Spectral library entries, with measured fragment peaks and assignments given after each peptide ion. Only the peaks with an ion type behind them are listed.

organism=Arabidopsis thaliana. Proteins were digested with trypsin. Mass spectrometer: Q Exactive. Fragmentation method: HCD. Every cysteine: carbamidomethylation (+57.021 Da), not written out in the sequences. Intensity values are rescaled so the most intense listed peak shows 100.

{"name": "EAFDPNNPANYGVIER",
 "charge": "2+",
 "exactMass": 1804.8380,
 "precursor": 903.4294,
 "msms": [[136.076, 10, "imm Y"], [175.119, 18, "y1"], [201.087, 13, "b2"], [326.145, 17, "int. PNN"], [417.246, 10, "y3"], [573.332, 17, "y5"], [672.335, 12, "y12²⁺"], [736.402, 16, "y6"], [850.444, 20, "y7"], [921.477, 12, "y8"], [1018.532, 100, "y9"], [1132.573, 19, "y10"], [1246.619, 10, "y11"], [1343.675, 41, "y12"]]}
Certainty: 99%